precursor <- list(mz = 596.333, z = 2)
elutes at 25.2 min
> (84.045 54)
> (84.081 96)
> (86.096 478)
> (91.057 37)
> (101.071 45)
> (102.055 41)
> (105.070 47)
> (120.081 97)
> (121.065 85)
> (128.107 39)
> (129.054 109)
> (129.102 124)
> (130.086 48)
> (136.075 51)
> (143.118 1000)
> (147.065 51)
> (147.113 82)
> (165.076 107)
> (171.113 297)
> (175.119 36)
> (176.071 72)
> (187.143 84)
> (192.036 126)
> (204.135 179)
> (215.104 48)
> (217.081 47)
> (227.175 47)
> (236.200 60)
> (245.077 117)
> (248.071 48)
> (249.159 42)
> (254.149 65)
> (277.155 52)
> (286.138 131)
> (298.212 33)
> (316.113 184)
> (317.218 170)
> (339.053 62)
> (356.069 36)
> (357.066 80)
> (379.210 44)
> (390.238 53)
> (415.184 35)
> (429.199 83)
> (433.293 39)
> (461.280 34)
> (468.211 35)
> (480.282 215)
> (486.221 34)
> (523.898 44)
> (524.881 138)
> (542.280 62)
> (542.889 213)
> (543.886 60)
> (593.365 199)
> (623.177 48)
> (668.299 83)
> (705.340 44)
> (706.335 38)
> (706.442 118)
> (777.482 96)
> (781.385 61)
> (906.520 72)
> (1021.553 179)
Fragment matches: {"84.05": "Imm-E-H2O", "84.08": "Imm-K-NH3", "86.10": "Imm-L/I", "102.06": "Imm-E", "129.10": "y1-H2O", "130.09": "y1-NH3", "136.08": "Imm-Y", "143.12": "a2", "147.11": "y1", "171.11": "b2", "204.14": "y2", "215.10": "int(VD)", "217.08": "int(DE-CO)", "227.18": "int(IL)", "245.08": "int(DE)", "249.16": "int(LY-CO)", "277.16": "int(LY)", "286.14": "b3", "298.21": "int(AIL)", "316.11": "int(DEA)", "317.22": "y3", "390.24": "int(ILY)", "415.18": "b4", "429.20": "int(DEAI)", "468.21": "b5-H2O", "480.28": "y4", "486.22": "b5", "593.37": "y5", "706.44": "y6", "777.48": "y7", "906.52": "y8", "1021.55": "y9"}
Possible peptides:
  AVDEAILYLGK	very high, 99%
Chemical formula: C55H90N12O17
Theoretical neutral mass: 1190.6547 Da
Intensity explained: 67%
Cleavages seen: 9 of 10
Precursor neutral mass: 1190.651 Da
Stretches of unproven order: A1-V2

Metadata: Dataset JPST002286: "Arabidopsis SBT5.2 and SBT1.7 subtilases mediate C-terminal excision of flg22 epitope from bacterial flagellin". Recorded for this sample: organism: Arabidopsis thaliana; strain: Columbia; material: native 2D gel piece of submerged culture medium; genotype: wild type; medium: B5 liquid medium with 1% sucrose; extract: in-gel Lys-C/trypsin digest. Proteolysis was carried out with trypsin. Spectra from Q Exactive, fragmentation method HCD.